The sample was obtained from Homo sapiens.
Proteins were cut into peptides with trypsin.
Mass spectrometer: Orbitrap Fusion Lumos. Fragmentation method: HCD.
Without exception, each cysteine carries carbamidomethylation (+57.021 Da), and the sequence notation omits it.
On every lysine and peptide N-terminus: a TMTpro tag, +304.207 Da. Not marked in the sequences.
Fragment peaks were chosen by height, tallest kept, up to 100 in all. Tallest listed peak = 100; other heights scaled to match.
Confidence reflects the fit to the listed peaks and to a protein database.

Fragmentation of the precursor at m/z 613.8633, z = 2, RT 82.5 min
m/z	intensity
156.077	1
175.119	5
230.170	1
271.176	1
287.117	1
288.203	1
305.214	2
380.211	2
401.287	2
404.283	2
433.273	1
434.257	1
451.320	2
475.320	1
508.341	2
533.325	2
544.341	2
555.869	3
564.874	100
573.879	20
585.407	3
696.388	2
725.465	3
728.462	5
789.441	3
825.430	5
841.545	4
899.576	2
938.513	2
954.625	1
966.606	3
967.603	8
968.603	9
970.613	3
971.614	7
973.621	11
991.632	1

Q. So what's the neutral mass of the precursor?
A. Using (m/z − 1.00728) × 2, the mass is 1225.712 Da.

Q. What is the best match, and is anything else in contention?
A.
#1 LGS[+79.9663]ALLIR	99%

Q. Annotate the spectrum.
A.
175.119 → y1
288.203 → y2
401.287 → y3
585.407 → y5
475.320 → b2
271.176 → y2-NH3
544.341 → b3-H3PO4
728.462 → b5-H3PO4
841.545 → b6-H3PO4
954.625 → b7-H3PO4
564.874 → precursor-H3PO4++
305.214 → intact tag

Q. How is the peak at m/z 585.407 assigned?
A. The ion y5 gives the peak at m/z 585.407; it corresponds to the last 5 residues (ALLIR), charge 1+.

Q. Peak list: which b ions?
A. b2.

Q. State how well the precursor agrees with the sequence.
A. The calculated value is m/z 613.8633, and the resulting error is 0.0 ppm.

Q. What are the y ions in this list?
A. y1, y2, y3 and y5.